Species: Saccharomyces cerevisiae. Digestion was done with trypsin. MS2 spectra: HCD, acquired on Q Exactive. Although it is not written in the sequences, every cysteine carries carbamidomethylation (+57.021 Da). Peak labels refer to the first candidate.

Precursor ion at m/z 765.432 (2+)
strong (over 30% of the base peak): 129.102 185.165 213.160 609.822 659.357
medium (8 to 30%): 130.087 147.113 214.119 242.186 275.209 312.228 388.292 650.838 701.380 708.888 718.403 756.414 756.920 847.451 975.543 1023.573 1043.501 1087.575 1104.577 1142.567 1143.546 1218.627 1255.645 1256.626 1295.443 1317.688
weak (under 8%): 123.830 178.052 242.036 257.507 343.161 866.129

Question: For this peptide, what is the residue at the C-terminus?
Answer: Lysine, symbol K.

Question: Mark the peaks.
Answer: {"y1 +K": 147.113, "y2 +K": 275.209, "y3 +L": 388.292, "y6 +SQD": 718.403, "y7 +E": 847.451, "y8 +K": 975.543, "y9 +E": 1104.577, "y10 +N": 1218.627, "y10++": 609.822, "y11 +V": 1317.688, "y11++": 659.357, "y12++ +V": 708.888, "b2 +IV": 213.160, "b3 +V": 312.228, "b10": 1142.567, "b11 +L": 1255.645, "y1-H2O": 129.102, "y1-NH3": 130.087, "y6-NH3": 701.380, "y9-NH3": 1087.575, "y11-NH3++": 650.838, "a2": 185.165, "precursor-H2O++": 756.414, "precursor-NH3++": 756.920, "internal VN": 214.119, "internal LK": 242.186, "internal VNE": 343.161}

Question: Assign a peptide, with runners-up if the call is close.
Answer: IVVNEKESQDLKK
How sure: confident

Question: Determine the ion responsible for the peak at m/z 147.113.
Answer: Peak at m/z 147.113, assigned y1: the last residue (K), charge 1+.

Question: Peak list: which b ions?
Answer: b2, b3, b10 and b11.

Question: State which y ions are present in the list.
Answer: y1, y2, y3, y6, y7, y8, y9, y10, y11 and y12.

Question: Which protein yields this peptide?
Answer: 5'-3' exoribonuclease 1 (XRN1, P22147), residues 1460 to 1472.